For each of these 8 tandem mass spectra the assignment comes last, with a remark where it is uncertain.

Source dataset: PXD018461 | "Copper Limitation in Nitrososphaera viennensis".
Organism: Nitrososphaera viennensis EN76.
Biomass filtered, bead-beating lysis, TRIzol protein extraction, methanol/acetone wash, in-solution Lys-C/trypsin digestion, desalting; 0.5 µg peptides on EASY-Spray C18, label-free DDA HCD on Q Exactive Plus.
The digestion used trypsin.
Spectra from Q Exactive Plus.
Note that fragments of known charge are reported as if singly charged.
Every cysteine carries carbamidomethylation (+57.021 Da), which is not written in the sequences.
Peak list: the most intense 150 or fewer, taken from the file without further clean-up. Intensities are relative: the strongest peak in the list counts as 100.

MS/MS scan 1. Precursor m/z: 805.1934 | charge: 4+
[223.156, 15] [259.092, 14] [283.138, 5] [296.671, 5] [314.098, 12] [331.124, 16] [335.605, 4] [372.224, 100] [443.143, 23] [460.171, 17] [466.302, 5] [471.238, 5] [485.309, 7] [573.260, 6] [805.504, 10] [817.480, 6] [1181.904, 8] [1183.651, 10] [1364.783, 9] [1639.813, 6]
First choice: SNEEIVVVGDGRPMGIVTPKDALELILPQK (tentative, 60%); alternatively other (tentative, 40%)
Observed mass: 3216.744 Da
Peak labels:
* 372.224 = y3
* 485.309 = y4
* 331.124 = b3
* 460.171 = b4
* 573.260 = b5
* 314.098 = b3-17
* 443.143 = b4-17
* 259.092 = internal EE

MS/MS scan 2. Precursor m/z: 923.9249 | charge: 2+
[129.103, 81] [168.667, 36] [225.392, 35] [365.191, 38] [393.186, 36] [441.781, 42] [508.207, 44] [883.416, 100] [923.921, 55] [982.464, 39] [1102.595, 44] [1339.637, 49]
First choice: PSAHDEDLVSAYANTEK (tentative, 60%); alternatively other (tentative, 40%)
Observed mass: 1845.835 Da
Peak labels:
* 883.416 = y8
* 1339.637 = y12
* 393.186 = b4
* 508.207 = b5
* 129.103 = y1-18
* 365.191 = a4
* 923.921 = parent(2+)

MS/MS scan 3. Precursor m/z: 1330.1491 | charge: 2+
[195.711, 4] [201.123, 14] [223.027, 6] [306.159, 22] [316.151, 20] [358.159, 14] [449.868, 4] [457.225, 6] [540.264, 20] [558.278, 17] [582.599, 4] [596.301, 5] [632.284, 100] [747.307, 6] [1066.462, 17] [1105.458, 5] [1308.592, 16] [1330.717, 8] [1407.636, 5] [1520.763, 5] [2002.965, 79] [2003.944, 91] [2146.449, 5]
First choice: TVDLEVPANAEIVLEGYVDPNDMR (good, 90%)
Mods: none
Chemical formula: C115H183N29O41S
Error: -0.4 ppm
Observed mass: 2658.284 Da
Order not shown by the fragments: T1-V2, L4-E5, P7-V13, L14-E15, G16-V18, P20-D22, M23-R24
Peak labels:
* 306.159 = y2
* 632.284 = y5
* 747.307 = y6
* 1066.462 = y9
* 1308.592 = y11
* 2002.965 = y18
* 201.123 = b2
* 316.151 = b3
* 558.278 = b5
* 540.264 = b5-18
* 358.159 = internal DLE
* 596.301 = internal PANAEI

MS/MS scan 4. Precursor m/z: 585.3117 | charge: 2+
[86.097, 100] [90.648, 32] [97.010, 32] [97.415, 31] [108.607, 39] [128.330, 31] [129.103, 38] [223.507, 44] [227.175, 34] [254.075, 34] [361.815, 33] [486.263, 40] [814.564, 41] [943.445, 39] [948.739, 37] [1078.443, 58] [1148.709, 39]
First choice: LLAQEEPDVR (tentative, 60%); alternatively other (tentative, 40%)
Observed mass: 1168.609 Da
Peak labels:
* 486.263 = y4
* 943.445 = y8
* 227.175 = b2
* 86.097 = immonium L/I

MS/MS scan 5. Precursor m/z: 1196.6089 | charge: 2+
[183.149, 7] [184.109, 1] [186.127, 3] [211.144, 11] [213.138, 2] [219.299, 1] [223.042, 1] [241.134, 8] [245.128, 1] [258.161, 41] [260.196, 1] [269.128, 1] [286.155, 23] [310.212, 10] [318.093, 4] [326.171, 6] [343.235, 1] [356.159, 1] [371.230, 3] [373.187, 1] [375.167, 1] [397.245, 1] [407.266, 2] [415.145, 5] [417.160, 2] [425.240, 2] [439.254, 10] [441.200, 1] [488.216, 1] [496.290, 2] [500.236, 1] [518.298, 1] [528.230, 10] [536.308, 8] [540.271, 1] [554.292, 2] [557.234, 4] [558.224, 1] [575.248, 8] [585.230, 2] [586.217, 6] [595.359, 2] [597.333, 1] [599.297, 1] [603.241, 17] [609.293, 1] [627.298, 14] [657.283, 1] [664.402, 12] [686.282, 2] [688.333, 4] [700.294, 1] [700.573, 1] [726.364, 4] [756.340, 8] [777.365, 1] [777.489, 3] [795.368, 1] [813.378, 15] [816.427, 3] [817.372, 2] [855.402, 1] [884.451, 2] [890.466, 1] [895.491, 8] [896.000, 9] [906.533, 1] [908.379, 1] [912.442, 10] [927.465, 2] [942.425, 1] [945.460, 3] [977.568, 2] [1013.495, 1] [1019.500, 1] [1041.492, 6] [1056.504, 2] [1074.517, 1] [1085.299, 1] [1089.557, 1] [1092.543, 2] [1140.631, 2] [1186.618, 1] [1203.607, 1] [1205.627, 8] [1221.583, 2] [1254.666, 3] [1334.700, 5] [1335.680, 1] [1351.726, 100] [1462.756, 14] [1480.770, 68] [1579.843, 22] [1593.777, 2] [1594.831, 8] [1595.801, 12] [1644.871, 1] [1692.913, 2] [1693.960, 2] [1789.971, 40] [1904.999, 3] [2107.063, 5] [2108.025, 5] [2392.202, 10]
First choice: WVSDDPLVEPNYAEIKEFLK (firm, 99%)
Mods: none
Chemical formula: C112H166N24O34
Error: +1.4 ppm
Observed mass: 2391.203 Da
Order not shown by the fragments: W1-V2, L19-K20
Peak labels:
* 260.196 = y2
* 407.266 = y3
* 536.308 = y4
* 664.402 = y5
* 777.489 = y6
* 906.533 = y7
* 977.568 = y8
* 1140.631 = y9
* 1254.666 = y10
* 1351.726 = y11
* 1480.770 = y12
* 1579.843 = y13
* 1692.913 = y14
* 1789.971 = y15
* 895.491 = y15(2+)
* 1904.999 = y16
* 2107.063 = y18
* 286.155 = b2
* 373.187 = b3
* 488.216 = b4
* 603.241 = b5
* 700.294 = b6
* 813.378 = b7
* 912.442 = b8
* 1041.492 = b9
* 518.298 = y4-18
* 1334.700 = y11-17
* 1462.756 = y12-18
* 585.230 = b5-18
* 795.368 = b7-18
* 258.161 = a2
* 575.248 = a5
* 884.451 = a8
* 1013.495 = a9
* 2392.202 = parent
* 183.149 = internal PL-28
* 211.144 = internal PL
* 310.212 = internal PLV
* 318.093 = internal SDD
* 326.171 = internal DPL
* 371.230 = internal EIK
* 375.167 = internal PNY
* 415.145 = internal SDDP
* 417.160 = internal VSDD
* 425.240 = internal DPLV
* 439.254 = internal PLVE
* 441.200 = internal DDPL
* 688.333 = internal PNYAEI
* 896.000 = y15(2+) isotope

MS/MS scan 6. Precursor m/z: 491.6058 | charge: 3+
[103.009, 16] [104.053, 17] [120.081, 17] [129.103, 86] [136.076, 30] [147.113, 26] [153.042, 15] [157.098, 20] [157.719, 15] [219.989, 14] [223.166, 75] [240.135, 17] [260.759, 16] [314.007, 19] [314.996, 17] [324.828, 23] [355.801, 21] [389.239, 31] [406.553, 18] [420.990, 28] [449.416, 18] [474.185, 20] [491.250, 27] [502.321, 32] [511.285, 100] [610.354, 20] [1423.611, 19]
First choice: DGKPLVTMEIIEK (good, 90%)
Mods: none
Chemical formula: C65H113N15O21S
Error: -0.0 ppm
Observed mass: 1471.796 Da
Order not shown by the fragments: D1-L5, T7-E9, I11-E12
Peak labels:
* 147.113 = y1
* 389.239 = y3
* 502.321 = y4
* 511.285 = b5
* 610.354 = b6
* 129.103 = y1-18
* 104.053 = immonium M

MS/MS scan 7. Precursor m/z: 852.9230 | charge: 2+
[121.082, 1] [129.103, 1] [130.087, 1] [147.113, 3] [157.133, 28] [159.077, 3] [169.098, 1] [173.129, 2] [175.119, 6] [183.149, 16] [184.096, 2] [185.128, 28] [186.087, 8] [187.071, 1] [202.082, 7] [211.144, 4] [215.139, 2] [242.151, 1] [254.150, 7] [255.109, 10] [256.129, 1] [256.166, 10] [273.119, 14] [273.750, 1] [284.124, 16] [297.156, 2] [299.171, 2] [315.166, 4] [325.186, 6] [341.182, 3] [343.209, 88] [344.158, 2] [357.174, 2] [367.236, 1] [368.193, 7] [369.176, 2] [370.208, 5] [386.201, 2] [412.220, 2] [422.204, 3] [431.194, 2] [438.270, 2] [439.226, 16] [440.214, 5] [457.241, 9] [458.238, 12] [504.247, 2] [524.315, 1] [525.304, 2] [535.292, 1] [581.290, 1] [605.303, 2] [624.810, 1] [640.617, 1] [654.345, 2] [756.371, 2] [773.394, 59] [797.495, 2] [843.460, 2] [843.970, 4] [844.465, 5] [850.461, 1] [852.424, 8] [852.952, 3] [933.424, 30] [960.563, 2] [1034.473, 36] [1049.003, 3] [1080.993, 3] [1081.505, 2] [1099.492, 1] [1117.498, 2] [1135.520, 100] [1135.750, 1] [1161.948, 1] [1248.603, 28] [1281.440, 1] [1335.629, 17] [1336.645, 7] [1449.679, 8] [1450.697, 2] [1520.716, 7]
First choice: AIANSITTCPAFDPAR (firm, 99%)
Mods: only the fixed ones
Chemical formula: C73H117N21O24S
Error: +0.8 ppm
Observed mass: 1703.831 Da
Order not shown by the fragments: A1-I2, P10-A11, P14-A15
Peak labels:
* 175.119 = y1
* 343.209 = y3
* 458.238 = y4
* 605.303 = y5
* 773.394 = y7
* 933.424 = y8
* 1034.473 = y9
* 1135.520 = y10
* 1248.603 = y11
* 624.810 = y11(2+)
* 1335.629 = y12
* 1449.679 = y13
* 1520.716 = y14
* 185.128 = b2
* 256.166 = b3
* 370.208 = b4
* 457.241 = b5
* 756.371 = y7-17
* 439.226 = b5-18
* 440.214 = b5-17
* 654.345 = b7-17
* 157.133 = a2
* 169.098 = internal PA
* 186.087 = internal AN
* 202.082 = internal NS
* 215.139 = internal IT
* 255.109 = internal ANS-18
* 273.119 = internal ANS
* 284.124 = internal DPA
* 297.156 = internal NSI-18
* 299.171 = internal IAN
* 315.166 = internal NSI
* 386.201 = internal IANS
* 431.194 = internal PAFD

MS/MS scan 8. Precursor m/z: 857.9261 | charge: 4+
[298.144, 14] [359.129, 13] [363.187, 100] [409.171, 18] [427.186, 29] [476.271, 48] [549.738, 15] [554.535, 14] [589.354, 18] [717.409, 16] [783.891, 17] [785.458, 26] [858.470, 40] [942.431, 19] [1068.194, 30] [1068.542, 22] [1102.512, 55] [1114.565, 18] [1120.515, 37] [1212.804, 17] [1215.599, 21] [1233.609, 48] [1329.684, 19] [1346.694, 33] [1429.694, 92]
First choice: EVSEVTGRFDILVTMNAHSLDEMHQLISEK (good, 90%)
Mods: none
Chemical formula: C147H238N40O50S2
Error: +0.0 ppm
Observed mass: 3427.675 Da
Order not shown by the fragments: E1-D10, V13-H18, S19-D21, E22-H24, S28-K30
Peak labels:
* 363.187 = y3
* 476.271 = y4
* 589.354 = y5
* 717.409 = y6
* 1114.565 = y9
* 1429.694 = y12
* 1120.515 = b10
* 1233.609 = b11
* 1346.694 = b12
* 427.186 = b4-18
* 1102.512 = b10-18
* 1215.599 = b11-18